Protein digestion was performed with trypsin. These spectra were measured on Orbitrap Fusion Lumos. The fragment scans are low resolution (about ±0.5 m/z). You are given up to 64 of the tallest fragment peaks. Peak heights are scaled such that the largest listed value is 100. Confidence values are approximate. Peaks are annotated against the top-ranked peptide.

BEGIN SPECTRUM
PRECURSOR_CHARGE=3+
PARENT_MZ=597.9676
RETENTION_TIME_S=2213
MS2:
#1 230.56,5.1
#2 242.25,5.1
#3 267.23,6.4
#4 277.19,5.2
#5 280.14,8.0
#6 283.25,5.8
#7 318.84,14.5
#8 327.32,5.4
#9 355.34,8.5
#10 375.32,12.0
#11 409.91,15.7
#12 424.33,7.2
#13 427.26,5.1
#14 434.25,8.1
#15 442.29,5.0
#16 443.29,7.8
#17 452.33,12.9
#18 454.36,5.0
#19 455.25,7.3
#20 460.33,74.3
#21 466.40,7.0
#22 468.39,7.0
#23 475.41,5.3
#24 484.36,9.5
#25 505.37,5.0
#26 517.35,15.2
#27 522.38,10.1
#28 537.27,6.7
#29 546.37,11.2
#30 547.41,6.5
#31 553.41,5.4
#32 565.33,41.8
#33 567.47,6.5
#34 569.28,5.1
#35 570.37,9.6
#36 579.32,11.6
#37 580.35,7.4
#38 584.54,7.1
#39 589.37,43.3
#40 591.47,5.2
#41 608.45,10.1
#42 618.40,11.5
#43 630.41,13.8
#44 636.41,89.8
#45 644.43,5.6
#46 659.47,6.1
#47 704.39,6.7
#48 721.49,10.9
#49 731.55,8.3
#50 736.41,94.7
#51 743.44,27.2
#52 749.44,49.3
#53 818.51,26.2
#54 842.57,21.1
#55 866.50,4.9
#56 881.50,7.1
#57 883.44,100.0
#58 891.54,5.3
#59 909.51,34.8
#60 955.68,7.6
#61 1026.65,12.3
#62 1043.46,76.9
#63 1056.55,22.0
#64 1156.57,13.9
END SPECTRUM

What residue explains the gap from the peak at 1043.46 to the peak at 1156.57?
The interval measures 113.11 and matches leucine or isoleucine (L/I), residue mass 113.08.

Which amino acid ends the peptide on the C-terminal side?
Arginine (R)

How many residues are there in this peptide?
Residues: 16.

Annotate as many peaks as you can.
b6²⁺ at 283.25, b7²⁺ at 318.84, b8²⁺ at 375.32, b5-H2O at 434.25, y4-NH3 at 443.29, b5 at 452.33, b9²⁺ at 455.25, y4 at 460.33, y8²⁺ at 522.38, b6 at 565.33, y5 at 589.37, a7 at 608.45, b7-H2O at 618.40, b7 at 636.41, y6 at 736.41, b8 at 749.44, y7-NH3 at 866.50, y7 at 883.44, b9-H2O at 891.54, b9 at 909.51, y8 at 1043.46, b10 at 1056.55, y9 at 1156.57

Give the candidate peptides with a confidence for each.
{"HAGSVLALC[Carbamidomethyl]FFEPSTR": "99%"}

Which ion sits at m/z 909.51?
For m/z 909.51, the assignment is b9: the first 9 residues (HAGSVLALC), charge 1+.

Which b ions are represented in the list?
b5, b6, b7, b8, b9 and b10.

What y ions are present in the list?
y4, y5, y6, y7, y8 and y9.